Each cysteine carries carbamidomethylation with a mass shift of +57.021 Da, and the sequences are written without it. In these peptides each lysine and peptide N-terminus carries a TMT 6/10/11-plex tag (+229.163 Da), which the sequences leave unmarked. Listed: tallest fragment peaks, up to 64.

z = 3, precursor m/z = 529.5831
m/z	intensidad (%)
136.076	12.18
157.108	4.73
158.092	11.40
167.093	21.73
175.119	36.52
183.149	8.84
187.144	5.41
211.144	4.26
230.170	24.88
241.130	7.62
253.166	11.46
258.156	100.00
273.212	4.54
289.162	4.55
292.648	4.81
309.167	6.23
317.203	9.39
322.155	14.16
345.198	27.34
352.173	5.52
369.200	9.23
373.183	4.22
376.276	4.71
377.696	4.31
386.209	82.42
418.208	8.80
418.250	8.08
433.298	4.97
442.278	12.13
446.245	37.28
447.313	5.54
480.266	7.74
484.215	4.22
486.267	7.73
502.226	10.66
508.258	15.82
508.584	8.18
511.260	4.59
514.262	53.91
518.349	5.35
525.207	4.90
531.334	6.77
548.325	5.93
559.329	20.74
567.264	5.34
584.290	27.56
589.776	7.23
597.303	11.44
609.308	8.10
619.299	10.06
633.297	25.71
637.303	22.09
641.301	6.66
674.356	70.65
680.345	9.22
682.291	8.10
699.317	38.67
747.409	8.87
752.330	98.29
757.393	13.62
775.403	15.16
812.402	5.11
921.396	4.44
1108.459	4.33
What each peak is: 258.156 is y2-CH4SO, 752.330 is b4, 386.209 is y6-CH4SO^2, 514.262 is int EDLR, 175.119 is y1, 345.198 is b1, 633.297 is b8^2, 230.170 is cleaved tag, 637.303 is b3, 508.258 is b2, 322.155 is y2, 136.076 is imm(Y), 158.092 is y1-NH3, 502.226 is y4-CH4SO, 619.299 is b3-H2O, 317.203 is a1, 418.208 is y6^2, 609.308 is a3, 480.266 is a2, 567.264 is b7-NH3^2, 157.108 is y1-H2O, 511.260 is b6^2, 373.183 is y3-CH4SO
Peptide call: DYEDLREDM(ox)R (near certain, 99%)
Modified residues: oxidation on M9 | Molecular formula: C62[13C]4H104N17[15N]O25S | Monoisotopic mass: 1585.7245 Da | Matched intensity: 56% | Backbone bonds with an ion: 7 of 9 | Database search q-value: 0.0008 | From protein: Laminin subunit gamma-1 (Lamc1, P02468) | Residues: 1304-1313 | Taxon: Mus musculus | Precursor neutral mass: 1585.727 Da

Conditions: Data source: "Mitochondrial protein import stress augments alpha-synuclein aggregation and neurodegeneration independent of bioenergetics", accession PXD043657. The material is from Mus musculus. Conditions of this sample: material: spinal cord, Triton X-100 insoluble fraction; extract: 0.5% Triton X-100 insoluble fraction. Digestion of the proteins employed trypsin. Instrument: Orbitrap Fusion Lumos.